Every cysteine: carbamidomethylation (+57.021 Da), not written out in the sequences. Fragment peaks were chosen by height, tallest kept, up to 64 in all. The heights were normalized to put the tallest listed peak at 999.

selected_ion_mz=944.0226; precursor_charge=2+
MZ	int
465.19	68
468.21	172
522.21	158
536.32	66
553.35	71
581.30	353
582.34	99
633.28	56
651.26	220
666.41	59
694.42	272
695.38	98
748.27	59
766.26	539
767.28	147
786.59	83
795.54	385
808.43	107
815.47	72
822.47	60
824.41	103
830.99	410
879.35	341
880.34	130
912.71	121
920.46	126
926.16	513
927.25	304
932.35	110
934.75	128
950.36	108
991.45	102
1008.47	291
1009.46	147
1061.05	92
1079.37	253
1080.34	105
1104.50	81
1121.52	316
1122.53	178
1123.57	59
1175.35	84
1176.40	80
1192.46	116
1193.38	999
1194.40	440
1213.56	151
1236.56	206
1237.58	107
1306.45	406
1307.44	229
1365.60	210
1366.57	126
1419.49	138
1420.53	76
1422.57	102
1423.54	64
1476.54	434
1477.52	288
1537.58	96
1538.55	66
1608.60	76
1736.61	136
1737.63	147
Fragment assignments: y4+ 465.19 | y5+ 522.21 | y6+ 651.26 | y7+ 766.26 | y8+ 879.35 | y9+ 950.36 | y10+ 1079.37 | y11+ 1193.38 | y12+ 1306.45 | y13+ 1419.49 | y14+ 1476.54 | y15++ 795.54 | y16++ 830.99 | b5+ 468.21 | b6+ 581.30 | b7+ 694.42 | b8+ 808.43 | b10+ 1008.47 | b11+ 1121.52 | b12+ 1236.56 | b13+ 1365.60 | b14+ 1422.57 | b15+ 1537.58 | b16+ 1608.60 | y6-H2O+ 633.28 | y7-H2O+ 748.27 | y9-H2O+ 932.35 | y11-H2O+ 1175.35 | b9-NH3+ 920.46 | b10-NH3+ 991.45 | b11-NH3+ 1104.50 | a6+ 553.35 | a7+ 666.41 | precursor-H2O++ 934.75 | b6+ isotope 582.34 | b7+ isotope 695.38 | y7+ isotope 767.28 | y8+ isotope 880.34 | b10+ isotope 1009.46 | y10+ isotope 1080.34 | b11+ isotope 1122.53 | y11+ isotope 1194.40 | b12+ isotope 1237.58 | y12+ isotope 1307.44 | b13+ isotope 1366.57 | y13+ isotope 1420.53 | b14+ isotope 1423.54 | y14+ isotope 1477.52 | b15+ isotope 1538.55
Peptide candidates: {"ILAIGLINEALDEGDAQK[Label:2H(4)]": 0.99}
Modifications: a SILAC label on K18
Molecular formula: C82H135[2H]4N21O29
Calculated monoisotopic mass: 1886.0299 Da
Error: +0.4 ppm
Matched intensity: 82%
Bond coverage: 15 of 17
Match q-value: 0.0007
Protein match: Ras GTPase-activating-like protein IQGAP1 (IQGAP1, P46940)
Neutral mass: 1886.031 Da
Residues the ladder does not order: Q17-K18

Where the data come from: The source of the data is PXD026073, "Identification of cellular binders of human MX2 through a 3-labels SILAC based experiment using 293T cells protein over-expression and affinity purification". The analysed material came from Homo sapiens. Sample conditions: strain: 293T; material: cell lysate; extract: streptavidin affinity purification. Proteins were digested with trypsin. Instrument | LTQ Orbitrap Velos. Fragment tolerance: 0.5 m/z.